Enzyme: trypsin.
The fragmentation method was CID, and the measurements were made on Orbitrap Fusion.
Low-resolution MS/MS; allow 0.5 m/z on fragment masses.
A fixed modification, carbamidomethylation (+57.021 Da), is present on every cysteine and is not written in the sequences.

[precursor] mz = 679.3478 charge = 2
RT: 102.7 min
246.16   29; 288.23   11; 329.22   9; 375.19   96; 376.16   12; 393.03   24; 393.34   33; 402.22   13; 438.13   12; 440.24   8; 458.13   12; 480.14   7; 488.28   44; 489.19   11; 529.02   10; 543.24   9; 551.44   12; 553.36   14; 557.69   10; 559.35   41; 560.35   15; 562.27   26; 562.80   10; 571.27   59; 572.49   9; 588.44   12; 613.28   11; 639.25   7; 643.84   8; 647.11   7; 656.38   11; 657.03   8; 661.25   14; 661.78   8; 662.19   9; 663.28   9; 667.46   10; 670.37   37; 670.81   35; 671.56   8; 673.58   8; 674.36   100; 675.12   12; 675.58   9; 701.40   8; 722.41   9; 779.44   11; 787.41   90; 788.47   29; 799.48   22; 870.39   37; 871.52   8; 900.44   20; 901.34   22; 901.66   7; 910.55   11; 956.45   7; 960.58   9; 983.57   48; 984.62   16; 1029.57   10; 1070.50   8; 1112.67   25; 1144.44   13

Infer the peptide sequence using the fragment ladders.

The precursor is at m/z 679.3478, its charge is 2+, and its neutral mass is 1356.681 Da.

Stepping through the y ions from the C-terminus, beginning from water plus a proton (19.018):
y2 246.16: +227.14 = maybe A + R, or K/Q + V, or L/I + N; order not shown
y3 375.19: +129.03 = E
y4 488.28: +113.09 = L/I
y5 559.35: +71.07 = A
y6 674.36: +115.01 = D
y7 787.41: +113.05 = L/I
y8 900.44: +113.03 = L/I
y9 1029.57: +129.13 = E
y10 1144.44: +114.87 = D
From the last y ion to the intact peptide (MH+): 213.25 = maybe G + R, or N + V; order not shown

The b ladder begins at 1.007 (a proton) and is read from the N-terminus:
b(n) 329.22: +328.21 = a stretch of undetermined residues
b(n) 458.13: +128.91 = E
b(n) 571.27: +113.14 = L/I
b(n) 799.48: +228.21 = maybe D + L/I, or E + V, or M + P, or N + N; order not shown
b(n) 870.39: +70.91 = A
b(n) 983.57: +113.18 = L/I
b(n) 1112.67: +129.10 = E
How far from the last b ion to MH+ minus water? 227.01 = maybe A + R, or K/Q + V, or L/I + N; order not shown

Putting the steps together: (213.25 Da)DELLDALE(227.14 Da). This is not a full sequence. Mass does not tell L from I, so L stands for either.

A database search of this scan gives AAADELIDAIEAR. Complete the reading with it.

The gap of 213.25 is AAA, calculated 213.111.
The gap of 227.14 is AR, calculated 227.138.
The whole peptide comes to 1356.689 Da, against 1356.681 measured.

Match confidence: 0.99
Annotated peaks:
  246.16 y2
  329.22 b4
  375.19 y3
  376.16 y3 iso1
  440.24 b5-H2O
  458.13 b5
  488.28 y4
  489.19 y4 iso1
  543.24 a6
  553.36 b6-H2O
  559.35 y5
  560.35 y5 iso1
  571.27 b6
  643.84 y12^2
  656.38 y6-H2O or a7
  670.37 prec-H2O^2
  674.36 y6
  787.41 y7
  788.47 y7 iso1
  799.48 b8
  870.39 b9
  871.52 b9 iso1
  900.44 y8
  983.57 b10
  984.62 b10 iso1
  1029.57 y9
  1112.67 b11
  1144.44 y10